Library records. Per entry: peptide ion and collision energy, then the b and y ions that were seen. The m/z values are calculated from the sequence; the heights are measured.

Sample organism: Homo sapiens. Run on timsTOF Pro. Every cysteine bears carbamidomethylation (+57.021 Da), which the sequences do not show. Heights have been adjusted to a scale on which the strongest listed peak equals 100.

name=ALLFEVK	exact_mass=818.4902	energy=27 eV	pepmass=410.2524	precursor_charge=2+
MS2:
m/z:246.181 rel:36.0 annotation:y2+
m/z:375.224 rel:100.0 annotation:y3+
m/z:522.292 rel:22.5 annotation:y4+
m/z:635.376 rel:65.9 annotation:y5+
m/z:748.460 rel:39.5 annotation:y6+
END

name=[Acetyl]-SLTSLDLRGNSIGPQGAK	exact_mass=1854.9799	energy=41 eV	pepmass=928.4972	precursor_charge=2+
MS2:
m/z:344.182 rel:55.3 annotation:b3+
m/z:670.388 rel:16.6 annotation:y7+
m/z:757.420 rel:38.7 annotation:y8+
m/z:928.485 rel:29.2 annotation:y10+
m/z:928.510 rel:30.7 annotation:b8+
m/z:1084.586 rel:38.2 annotation:y11+
m/z:1099.574 rel:100.0 annotation:b10+
m/z:1186.606 rel:29.6 annotation:b11+
m/z:1299.690 rel:35.7 annotation:b12+
END

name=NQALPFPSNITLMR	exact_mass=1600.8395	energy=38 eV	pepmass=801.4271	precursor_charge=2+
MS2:
m/z:306.159 rel:61.8 annotation:y2+
m/z:314.146 rel:67.5 annotation:b3+
m/z:419.243 rel:67.5 annotation:y3+
m/z:427.230 rel:75.6 annotation:b4+
m/z:520.291 rel:67.5 annotation:y4+
m/z:834.450 rel:87.0 annotation:y7+
m/z:931.503 rel:56.9 annotation:y8+
m/z:1175.624 rel:100.0 annotation:y10+
END

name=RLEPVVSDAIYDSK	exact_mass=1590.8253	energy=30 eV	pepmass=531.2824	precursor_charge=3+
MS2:
m/z:234.145 rel:100.0 annotation:y2+
m/z:270.192 rel:59.9 annotation:b2+
m/z:399.235 rel:30.4 annotation:b3+
m/z:496.288 rel:48.9 annotation:b4+
m/z:512.235 rel:39.6 annotation:y4+
m/z:595.356 rel:54.8 annotation:b5+
m/z:625.319 rel:12.4 annotation:y5+
m/z:694.425 rel:53.0 annotation:b6+
m/z:696.356 rel:23.5 annotation:y6+
m/z:811.383 rel:35.5 annotation:y7+
m/z:896.484 rel:38.7 annotation:b8+
m/z:898.415 rel:23.5 annotation:y8+
m/z:967.521 rel:34.1 annotation:b9+
m/z:997.484 rel:17.5 annotation:y9+
END

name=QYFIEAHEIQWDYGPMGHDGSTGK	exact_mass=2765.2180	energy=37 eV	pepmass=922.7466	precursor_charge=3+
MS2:
m/z:449.235 rel:61.8 annotation:y5+
m/z:493.722 rel:97.1 annotation:y10++
m/z:566.277 rel:59.6 annotation:b9++
m/z:603.764 rel:61.8 annotation:y12++
m/z:661.278 rel:8.1 annotation:y13++
m/z:701.321 rel:36.8 annotation:y7+
m/z:723.346 rel:80.9 annotation:b11++
m/z:752.361 rel:36.0 annotation:b6+
m/z:754.317 rel:35.3 annotation:y14++
m/z:758.343 rel:38.2 annotation:y8+
m/z:780.859 rel:54.4 annotation:b12++
m/z:862.391 rel:74.3 annotation:b13++
m/z:889.383 rel:70.6 annotation:y9+
m/z:889.420 rel:59.6 annotation:b7+
m/z:939.410 rel:45.6 annotation:y17++
m/z:986.436 rel:41.2 annotation:y10+
m/z:1043.458 rel:100.0 annotation:y11+
m/z:1043.458 rel:89.7 annotation:y19++
m/z:1107.979 rel:50.0 annotation:y20++
m/z:1131.547 rel:39.7 annotation:b9+
m/z:1164.521 rel:53.7 annotation:y21++
m/z:1206.521 rel:49.3 annotation:y12+
m/z:1238.055 rel:53.7 annotation:y22++
m/z:1259.605 rel:27.9 annotation:b10+
m/z:1321.548 rel:40.4 annotation:y13+
END

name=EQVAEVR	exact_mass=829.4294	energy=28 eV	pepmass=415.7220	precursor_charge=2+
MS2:
m/z:258.108 rel:53.4 annotation:b2+
m/z:274.187 rel:47.7 annotation:y2+
m/z:403.230 rel:49.2 annotation:y3+
m/z:474.267 rel:79.3 annotation:y4+
m/z:573.336 rel:100.0 annotation:y5+
m/z:701.394 rel:44.6 annotation:y6+
END

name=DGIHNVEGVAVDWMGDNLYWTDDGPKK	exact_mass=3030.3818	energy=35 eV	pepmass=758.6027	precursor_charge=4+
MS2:
m/z:423.199 rel:37.2 annotation:b4+
m/z:429.282 rel:60.9 annotation:y4+
m/z:461.225 rel:100.0 annotation:b9++
m/z:496.743 rel:85.0 annotation:b10++
m/z:537.242 rel:46.9 annotation:b5+
m/z:544.309 rel:52.6 annotation:y5+
m/z:603.791 rel:72.0 annotation:b12++
m/z:636.310 rel:44.4 annotation:b6+
m/z:659.336 rel:37.7 annotation:y6+
m/z:754.854 rel:51.2 annotation:y13++
m/z:760.384 rel:22.7 annotation:y7+
m/z:765.353 rel:36.7 annotation:b7+
m/z:820.375 rel:55.1 annotation:y14++
m/z:822.374 rel:69.6 annotation:b8+
m/z:913.414 rel:48.3 annotation:y15++
m/z:921.442 rel:54.6 annotation:b9+
m/z:946.463 rel:52.6 annotation:y8+
m/z:970.928 rel:40.1 annotation:y16++
m/z:992.480 rel:52.2 annotation:b10+
m/z:1020.462 rel:28.0 annotation:y17++
m/z:1055.981 rel:36.2 annotation:y18++
m/z:1091.548 rel:44.0 annotation:b11+
m/z:1105.515 rel:44.4 annotation:y19++
m/z:1109.526 rel:30.9 annotation:y9+
m/z:1136.510 rel:36.7 annotation:b20++
m/z:1206.575 rel:21.7 annotation:b12+
m/z:1222.610 rel:20.8 annotation:y10+
m/z:1336.653 rel:30.0 annotation:y11+
m/z:1392.654 rel:4.3 annotation:b13+
m/z:1508.702 rel:44.4 annotation:y13+
END

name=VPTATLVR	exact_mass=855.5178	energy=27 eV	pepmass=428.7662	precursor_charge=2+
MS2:
m/z:369.213 rel:25.1 annotation:b4+
m/z:387.271 rel:9.8 annotation:y3+
m/z:470.261 rel:14.8 annotation:b5+
m/z:488.319 rel:17.9 annotation:y4+
m/z:559.356 rel:46.4 annotation:y5+
m/z:583.345 rel:30.1 annotation:b6+
m/z:660.404 rel:100.0 annotation:y6+
m/z:757.457 rel:39.0 annotation:y7+
END